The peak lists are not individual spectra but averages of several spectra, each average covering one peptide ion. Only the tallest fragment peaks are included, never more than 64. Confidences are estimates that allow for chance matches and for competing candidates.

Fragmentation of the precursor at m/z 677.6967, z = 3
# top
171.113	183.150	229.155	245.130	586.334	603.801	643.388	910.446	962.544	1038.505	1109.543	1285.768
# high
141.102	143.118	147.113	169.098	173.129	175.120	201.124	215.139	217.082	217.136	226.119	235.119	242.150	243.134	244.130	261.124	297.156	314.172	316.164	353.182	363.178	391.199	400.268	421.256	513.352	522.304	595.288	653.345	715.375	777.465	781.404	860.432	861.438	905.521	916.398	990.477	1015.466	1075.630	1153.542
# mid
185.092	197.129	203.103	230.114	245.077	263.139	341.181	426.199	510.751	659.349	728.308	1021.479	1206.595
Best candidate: VATTDEEPILGQTYLPRK
Confidence: high, 99%
Not ruled out: nothing close
Modified residues: none | Molecular formula: C90H147N23O30 | Theoretical neutral mass: 2030.0684 Da | Share of listed intensity explained: 24%
Fragment matches:
ion	m/z
y8	962.544
y11	1285.768
y11++	643.388
b2	171.113
a2	143.118
y9	1075.630
y3	400.268
y6	777.465
y4	513.352
y1	147.113
y7	905.521
b7-H2O	728.308

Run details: The sample was taken from Escherichia coli. Precursors were fragmented using HCD.